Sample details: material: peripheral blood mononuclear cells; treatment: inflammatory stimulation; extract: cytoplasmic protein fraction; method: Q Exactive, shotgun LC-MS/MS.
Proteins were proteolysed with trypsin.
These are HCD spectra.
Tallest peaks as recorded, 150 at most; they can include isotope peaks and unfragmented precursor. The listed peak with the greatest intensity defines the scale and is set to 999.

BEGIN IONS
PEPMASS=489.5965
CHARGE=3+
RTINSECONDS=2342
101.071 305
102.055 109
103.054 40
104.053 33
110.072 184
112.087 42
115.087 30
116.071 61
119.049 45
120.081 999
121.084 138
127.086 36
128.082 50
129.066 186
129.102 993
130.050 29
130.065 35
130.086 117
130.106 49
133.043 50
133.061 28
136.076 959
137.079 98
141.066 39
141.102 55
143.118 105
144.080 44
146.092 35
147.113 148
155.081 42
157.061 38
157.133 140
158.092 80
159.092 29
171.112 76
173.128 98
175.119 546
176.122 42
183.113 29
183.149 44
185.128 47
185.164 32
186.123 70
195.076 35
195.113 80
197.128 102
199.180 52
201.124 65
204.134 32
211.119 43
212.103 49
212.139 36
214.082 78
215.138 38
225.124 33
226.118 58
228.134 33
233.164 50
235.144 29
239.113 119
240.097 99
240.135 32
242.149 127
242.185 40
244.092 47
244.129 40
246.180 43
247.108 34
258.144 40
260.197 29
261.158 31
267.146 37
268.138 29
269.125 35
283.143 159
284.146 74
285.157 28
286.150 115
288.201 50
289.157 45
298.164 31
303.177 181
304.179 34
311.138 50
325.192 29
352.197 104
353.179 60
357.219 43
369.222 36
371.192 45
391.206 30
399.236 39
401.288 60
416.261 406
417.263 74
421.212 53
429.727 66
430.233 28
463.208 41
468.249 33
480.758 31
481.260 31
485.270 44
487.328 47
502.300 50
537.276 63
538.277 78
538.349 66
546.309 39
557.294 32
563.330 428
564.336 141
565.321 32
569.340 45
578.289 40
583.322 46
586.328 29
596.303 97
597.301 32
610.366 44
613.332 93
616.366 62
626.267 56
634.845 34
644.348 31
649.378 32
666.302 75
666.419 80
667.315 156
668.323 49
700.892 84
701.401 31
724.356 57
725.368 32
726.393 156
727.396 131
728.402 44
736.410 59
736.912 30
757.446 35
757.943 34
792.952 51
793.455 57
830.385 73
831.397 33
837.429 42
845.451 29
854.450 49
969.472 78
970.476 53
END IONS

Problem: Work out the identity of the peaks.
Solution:
- 101.071: a1
- 112.087: immonium R-NH3
- 120.081: immonium F
- 121.084: immonium F isotope
- 136.076: immonium Y
- 137.079: immonium Y isotope
- 158.092: y1-NH3
- 175.119: y1
- 176.122: y1 isotope
- 233.164: int(FL-CO)
- 239.113: b2-H2O
- 240.097: b2-NH3
- 242.149: int(QL)
- 242.185: int(LK)
- 244.092: int(DQ)
- 244.129: int(KD)
- 261.158: int(FL)
- 283.143: int(YF-CO)
- 286.150: y2-NH3
- 298.164: b5-H2O++
- 303.177: y2
- 304.179: y2 isotope
- 311.138: int(YF)
- 352.197: b3-H2O
- 353.179: b3-NH3
- 399.236: y3-NH3
- 416.261: y3
- 417.263: y3 isotope
- 485.270: int(QLKD)
- 563.330: y4
- 564.336: y4 isotope
- 596.303: b5-NH3
- 597.301: b5-NH3 isotope
- 613.332: b5
- 724.356: b6-NH3
- 726.393: y5
- 727.396: y5 isotope
- 728.402: y5 2nd isotope
- 837.429: y6-NH3
- 854.450: y6
- 969.472: y7
- 970.476: y7 isotope

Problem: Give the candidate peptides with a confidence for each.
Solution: QQLKDQYFLQR (prob. 0.99)